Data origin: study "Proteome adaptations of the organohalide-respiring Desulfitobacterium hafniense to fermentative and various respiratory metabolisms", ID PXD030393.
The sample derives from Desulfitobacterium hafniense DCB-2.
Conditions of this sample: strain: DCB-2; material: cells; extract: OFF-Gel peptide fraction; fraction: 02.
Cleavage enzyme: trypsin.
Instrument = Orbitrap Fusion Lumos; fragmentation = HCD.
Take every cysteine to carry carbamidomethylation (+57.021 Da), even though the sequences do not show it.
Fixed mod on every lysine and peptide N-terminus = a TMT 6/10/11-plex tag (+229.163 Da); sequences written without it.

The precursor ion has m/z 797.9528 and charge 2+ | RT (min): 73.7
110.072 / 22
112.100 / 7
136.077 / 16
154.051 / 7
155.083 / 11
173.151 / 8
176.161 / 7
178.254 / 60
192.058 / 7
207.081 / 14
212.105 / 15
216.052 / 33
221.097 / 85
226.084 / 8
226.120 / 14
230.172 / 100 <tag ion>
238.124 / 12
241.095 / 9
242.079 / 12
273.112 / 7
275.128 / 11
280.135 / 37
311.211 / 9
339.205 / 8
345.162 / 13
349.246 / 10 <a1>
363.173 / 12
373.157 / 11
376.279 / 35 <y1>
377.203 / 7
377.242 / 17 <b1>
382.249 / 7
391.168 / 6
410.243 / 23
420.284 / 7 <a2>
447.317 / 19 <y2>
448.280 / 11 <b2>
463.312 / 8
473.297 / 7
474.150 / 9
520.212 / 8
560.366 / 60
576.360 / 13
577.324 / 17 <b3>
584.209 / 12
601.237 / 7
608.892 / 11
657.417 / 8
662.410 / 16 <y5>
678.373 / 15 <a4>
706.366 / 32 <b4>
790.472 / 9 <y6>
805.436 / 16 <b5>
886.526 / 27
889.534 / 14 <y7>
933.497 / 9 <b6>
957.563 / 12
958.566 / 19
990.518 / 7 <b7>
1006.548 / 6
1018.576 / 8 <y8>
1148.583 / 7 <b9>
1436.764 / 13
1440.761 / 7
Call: FAQ[+0.9840]EVQGSAAK
ID confidence: 99%
Formula: C65[13C]8H117N15[15N]2O22
Calculated monoisotopic mass: 1593.8768 Da
Precursor mass error: +8.9 ppm
Explained intensity: 32%
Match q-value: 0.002
From protein: Band 7 protein (Dhaf_3314, B8G2I2)
Residues: 161-171